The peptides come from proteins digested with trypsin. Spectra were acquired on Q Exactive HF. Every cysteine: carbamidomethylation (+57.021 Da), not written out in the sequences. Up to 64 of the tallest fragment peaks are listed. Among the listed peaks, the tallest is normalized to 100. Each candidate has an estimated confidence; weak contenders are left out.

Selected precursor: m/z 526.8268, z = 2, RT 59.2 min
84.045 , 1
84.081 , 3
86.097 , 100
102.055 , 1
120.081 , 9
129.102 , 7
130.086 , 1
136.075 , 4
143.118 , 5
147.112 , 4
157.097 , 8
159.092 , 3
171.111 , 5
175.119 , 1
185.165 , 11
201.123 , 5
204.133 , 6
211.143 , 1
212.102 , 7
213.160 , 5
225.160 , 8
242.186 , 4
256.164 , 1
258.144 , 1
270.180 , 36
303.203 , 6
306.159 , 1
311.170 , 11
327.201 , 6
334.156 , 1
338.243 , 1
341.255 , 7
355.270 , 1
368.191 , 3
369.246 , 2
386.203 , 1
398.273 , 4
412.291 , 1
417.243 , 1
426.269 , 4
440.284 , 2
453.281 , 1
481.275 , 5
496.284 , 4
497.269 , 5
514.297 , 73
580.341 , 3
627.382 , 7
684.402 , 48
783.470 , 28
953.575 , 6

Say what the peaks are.
84.08 Imm-K-NH3, 86.10 Imm-L/I, 129.10 a2, 130.09 y1-NH3, 143.12 internal-GI-CO, 147.11 y1, 157.10 b2, 171.11 internal-GI, 185.17 internal-IV-CO, 204.13 y2, 211.14 internal-IP, 212.10 internal-PN, 213.16 internal-IV, 242.19 a3, 270.18 b3, 303.20 y3, 311.17 internal-PNV, 327.20 internal-GIVG, 341.26 a4, 368.19 internal-PNVG, 369.25 b4, 398.27 a5, 417.24 y4, 426.27 b5, 497.27 y5-NH3, 514.30 y5, 627.38 y6, 684.40 y7, 783.47 y8, 953.58 y10

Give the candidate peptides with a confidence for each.
VGIVGIPNVGK
Assignment confidence: secure, 99%

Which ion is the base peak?
The annotation at m/z 86.097 is Imm-L/I, which stands for the immonium ion of leucine or isoleucine.